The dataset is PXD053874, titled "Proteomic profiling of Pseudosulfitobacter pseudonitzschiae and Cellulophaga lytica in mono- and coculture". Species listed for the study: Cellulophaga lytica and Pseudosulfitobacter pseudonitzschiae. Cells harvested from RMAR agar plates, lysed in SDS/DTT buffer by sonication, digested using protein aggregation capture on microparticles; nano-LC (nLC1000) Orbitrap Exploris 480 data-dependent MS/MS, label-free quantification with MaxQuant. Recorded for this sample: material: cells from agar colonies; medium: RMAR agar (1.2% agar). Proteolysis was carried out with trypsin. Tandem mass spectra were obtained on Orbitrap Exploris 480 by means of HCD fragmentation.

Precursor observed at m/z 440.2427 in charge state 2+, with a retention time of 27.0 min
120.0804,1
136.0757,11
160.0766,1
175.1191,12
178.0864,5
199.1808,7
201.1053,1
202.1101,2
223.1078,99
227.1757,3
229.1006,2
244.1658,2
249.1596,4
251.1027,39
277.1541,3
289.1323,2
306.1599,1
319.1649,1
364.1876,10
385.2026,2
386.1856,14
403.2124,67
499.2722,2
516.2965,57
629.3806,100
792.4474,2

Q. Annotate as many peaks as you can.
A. y1 175.1191, y2 306.1599, y3 403.2124, y4 516.2965, y5 629.3806, y6 792.4474, b2 251.1027, b3 364.1876, y2-NH3 289.1323, y3-H2O 385.2026, y3-NH3 386.1856, y4-NH3 499.2722, a2 223.1078, int II-CO 199.1808, int PM-CO 201.1053, int II 227.1757, int PM 229.1006, int YI-CO 249.1596, int YI 277.1541, Imm-Y 136.0757

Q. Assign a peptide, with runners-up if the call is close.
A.
1. SYIIPMR, confident, 99%

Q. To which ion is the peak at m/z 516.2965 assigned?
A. The peak at m/z 516.2965 is the ion y4, which here means the last 4 residues (IPMR), charge 1+.

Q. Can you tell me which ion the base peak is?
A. The peak at m/z 629.3806 is assigned to y5, which represents the last 5 residues (IIPMR), charge 1+.